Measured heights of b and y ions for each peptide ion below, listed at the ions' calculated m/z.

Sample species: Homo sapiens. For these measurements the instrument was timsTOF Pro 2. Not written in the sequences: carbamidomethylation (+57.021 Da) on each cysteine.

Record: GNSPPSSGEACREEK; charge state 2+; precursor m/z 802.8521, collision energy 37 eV
[
#1 276.155 : 90% [y2]
#2 405.198 : 100% [y3]
#3 540.241 : 44% [b6]
#4 561.299 : 18% [y4]
#5 792.367 : 39% [y6]
#6 813.337 : 90% [b9]
#7 978.431 : 48% [y8]
#8 1065.463 : 23% [y9]
#9 1152.495 : 16% [y10]
#10 1249.548 : 19% [y11]
#11 1329.549 : 55% [b13]
#12 1346.600 : 21% [y12]
#13 1458.591 : 65% [b14]
]

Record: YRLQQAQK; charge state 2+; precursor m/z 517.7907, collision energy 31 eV
[
#1 320.172 : 38% [b2]
#2 346.208 : 60% [y3]
#3 433.256 : 60% [b3]
#4 474.267 : 16% [y4]
#5 561.314 : 34% [b4]
#6 602.326 : 100% [y5]
#7 689.373 : 75% [b5]
#8 760.410 : 56% [b6]
#9 888.469 : 61% [b7]
]

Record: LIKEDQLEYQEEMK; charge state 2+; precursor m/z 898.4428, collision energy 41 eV
[
#1 278.153 : 75% [y2]
#2 407.196 : 59% [y3]
#3 484.313 : 15% [b4]
#4 536.238 : 12% [y4]
#5 599.340 : 25% [b5]
#6 664.297 : 100% [y5]
#7 727.398 : 73% [b6]
#8 827.360 : 62% [y6]
#9 840.483 : 80% [b7]
#10 956.403 : 76% [y7]
#11 1069.487 : 12% [y8]
#12 1197.546 : 26% [y9]
#13 1312.573 : 12% [y10]
#14 1389.690 : 29% [b11]
#15 1441.615 : 44% [y11]
#16 1518.732 : 24% [b12]
#17 1569.710 : 12% [y12]
#18 1649.773 : 59% [b13]
]

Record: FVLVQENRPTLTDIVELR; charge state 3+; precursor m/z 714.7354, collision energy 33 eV
[
#1 247.144 : 38% [b2]
#2 288.203 : 95% [y2]
#3 360.228 : 39% [b3]
#4 423.240 : 40% [y7++]
#5 459.297 : 16% [b4]
#6 516.314 : 40% [y4]
#7 578.832 : 47% [y10++]
#8 587.355 : 18% [b5]
#9 629.398 : 22% [y5]
#10 713.904 : 8% [y12++]
#11 744.425 : 40% [y6]
#12 778.426 : 44% [y13++]
#13 842.455 : 38% [y14++]
#14 845.473 : 38% [y7]
#15 891.989 : 26% [y15++]
#16 948.531 : 100% [y16++]
#17 998.065 : 20% [y17++]
#18 1156.657 : 43% [y10]
]

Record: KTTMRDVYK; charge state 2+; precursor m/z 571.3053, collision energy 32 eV
[
#1 310.176 : 55% [y2]
#2 409.245 : 52% [y3]
#3 524.271 : 61% [y4]
#4 618.339 : 45% [b5]
#5 680.373 : 32% [y5]
#6 733.366 : 100% [b6]
#7 811.413 : 17% [y6]
#8 832.435 : 70% [b7]
#9 912.461 : 74% [y7]
#10 995.498 : 76% [b8]
#11 1013.508 : 42% [y8]
]

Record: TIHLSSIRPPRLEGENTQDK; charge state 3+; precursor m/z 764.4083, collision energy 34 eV
[
#1 352.198 : 100% [b3]
#2 465.282 : 55% [b4]
#3 552.314 : 50% [b5]
#4 605.289 : 72% [y5]
#5 629.873 : 92% [b11++]
#6 686.415 : 13% [b12++]
#7 692.347 : 47% [y12++]
#8 734.332 : 71% [y6]
#9 750.936 : 78% [b13++]
#10 791.353 : 31% [y7]
#11 826.939 : 27% [y14++]
#12 908.531 : 47% [b8]
#13 913.971 : 71% [y16++]
#14 970.513 : 67% [y17++]
#15 1015.543 : 67% [b18++]
#16 1039.043 : 97% [y18++]
#17 1073.056 : 27% [b19++]
]

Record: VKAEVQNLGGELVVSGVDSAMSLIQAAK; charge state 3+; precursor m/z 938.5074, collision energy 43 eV
[
#1 218.150 : 10% [y2]
#2 228.171 : 25% [b2]
#3 289.187 : 29% [y3]
#4 299.208 : 9% [b3]
#5 328.192 : 15% [b6++]
#6 417.246 : 38% [y4]
#7 428.250 : 38% [b4]
#8 431.247 : 10% [y8++]
#9 470.267 : 4% [b9++]
#10 498.777 : 12% [b10++]
#11 510.281 : 26% [y10++]
#12 527.319 : 34% [b5]
#13 530.330 : 42% [y5]
#14 563.299 : 85% [b11++]
#15 617.329 : 26% [y12++]
#16 619.841 : 59% [b12++]
#17 643.414 : 24% [y6]
#18 645.840 : 20% [y13++]
#19 655.377 : 4% [b6]
#20 669.375 : 50% [b13++]
#21 689.356 : 10% [y14++]
#22 718.909 : 21% [b14++]
#23 730.446 : 56% [y7]
#24 738.890 : 30% [y15++]
#25 762.425 : 43% [b15++]
#26 769.420 : 3% [b7]
#27 788.424 : 23% [y16++]
#28 790.936 : 9% [b16++]
#29 840.470 : 9% [b17++]
#30 861.486 : 100% [y8]
#31 882.504 : 31% [b8]
#32 897.983 : 24% [b18++]
#33 932.523 : 52% [y9]
#34 937.998 : 26% [y19++]
#35 939.526 : 11% [b9]
#36 941.499 : 28% [b19++]
#37 966.509 : 16% [y20++]
#38 977.018 : 11% [b20++]
#39 996.547 : 21% [b10]
#40 1019.555 : 33% [y10]
#41 1042.538 : 19% [b21++]
#42 1086.054 : 17% [b22++]
#43 1125.590 : 29% [b11]
#44 1134.582 : 79% [y11]
#45 1142.596 : 13% [b23++]
#46 1144.102 : 21% [y23++]
#47 1193.636 : 16% [y24++]
#48 1199.138 : 10% [b24++]
#49 1233.651 : 16% [y12]
#50 1238.674 : 12% [b12]
#51 1290.672 : 40% [y13]
#52 1293.676 : 9% [y26++]
#53 1298.686 : 9% [b26++]
#54 1337.742 : 45% [b13]
#55 1377.704 : 30% [y14]
#56 1436.811 : 14% [b14]
#57 1476.773 : 16% [y15]
#58 1523.843 : 3% [b15]
#59 1575.841 : 9% [y16]
#60 1580.864 : 8% [b16]
]

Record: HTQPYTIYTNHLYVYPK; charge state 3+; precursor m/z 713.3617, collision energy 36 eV
[
#1 239.114 : 72% [b2]
#2 244.166 : 16% [y2]
#3 367.172 : 79% [b3]
#4 407.229 : 15% [y3]
#5 460.255 : 57% [y7++]
#6 464.225 : 98% [b4]
#7 502.745 : 30% [b8++]
#8 506.297 : 13% [y4]
#9 517.277 : 45% [y8++]
#10 567.801 : 28% [y9++]
#11 627.289 : 55% [b5]
#12 649.332 : 38% [y10++]
#13 669.361 : 47% [y5]
#14 678.820 : 65% [b11++]
#15 728.336 : 26% [b6]
#16 735.362 : 80% [b12++]
#17 782.445 : 68% [y6]
#18 816.894 : 91% [b13++]
#19 837.930 : 49% [y13++]
#20 841.420 : 71% [b7]
#21 866.428 : 100% [b14++]
#22 886.456 : 48% [y14++]
#23 919.504 : 11% [y7]
#24 947.960 : 42% [b15++]
#25 1004.484 : 13% [b8]
#26 1033.547 : 25% [y8]
#27 1134.594 : 48% [y9]
#28 1219.574 : 47% [b10]
#29 1297.658 : 47% [y10]
#30 1356.633 : 12% [b11]
#31 1511.789 : 41% [y12]
]

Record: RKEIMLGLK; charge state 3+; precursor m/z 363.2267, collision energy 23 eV
[
#1 260.197 : 28% [y2]
#2 317.218 : 57% [y3]
#3 414.246 : 100% [b3]
#4 430.302 : 79% [y4]
#5 527.330 : 57% [b4]
#6 561.343 : 62% [y5]
#7 658.370 : 29% [b5]
#8 828.476 : 61% [b7]
]

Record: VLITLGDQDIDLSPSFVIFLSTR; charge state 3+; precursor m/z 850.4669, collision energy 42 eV
[
#1 276.167 : 9% [y2]
#2 326.244 : 41% [b3]
#3 363.199 : 25% [y3]
#4 427.292 : 34% [b4]
#5 476.283 : 32% [y4]
#6 540.376 : 12% [b5]
#7 583.832 : 50% [y10++]
#8 597.397 : 10% [b6]
#9 623.351 : 56% [y5]
#10 627.348 : 27% [y11++]
#11 712.424 : 14% [b7]
#12 736.435 : 81% [y6]
#13 741.404 : 4% [y13++]
#14 835.504 : 29% [y7]
#15 840.483 : 15% [b8]
#16 919.488 : 13% [y16++]
#17 955.509 : 20% [b9]
#18 982.572 : 29% [y8]
#19 1068.594 : 4% [b10]
#20 1069.604 : 15% [y9]
#21 1166.657 : 100% [y10]
#22 1183.620 : 28% [b11]
#23 1225.662 : 19% [y22++]
#24 1253.689 : 40% [y11]
#25 1296.705 : 9% [b12]
#26 1366.773 : 4% [y12]
#27 1383.737 : 8% [b13]
#28 1481.800 : 9% [y13]
]

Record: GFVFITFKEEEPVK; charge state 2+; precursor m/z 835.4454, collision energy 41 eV
[
#1 205.097 : 61% [b2]
#2 304.166 : 64% [b3]
#3 343.234 : 100% [y3]
#4 451.234 : 51% [b4]
#5 472.277 : 28% [y4]
#6 564.318 : 26% [b5]
#7 601.319 : 53% [y5]
#8 665.366 : 31% [b6]
#9 730.362 : 77% [y6]
#10 858.457 : 10% [y7]
#11 940.529 : 21% [b8]
#12 1005.525 : 56% [y8]
#13 1106.573 : 71% [y9]
#14 1198.614 : 11% [b10]
#15 1219.657 : 43% [y10]
#16 1327.657 : 51% [b11]
#17 1366.725 : 26% [y11]
]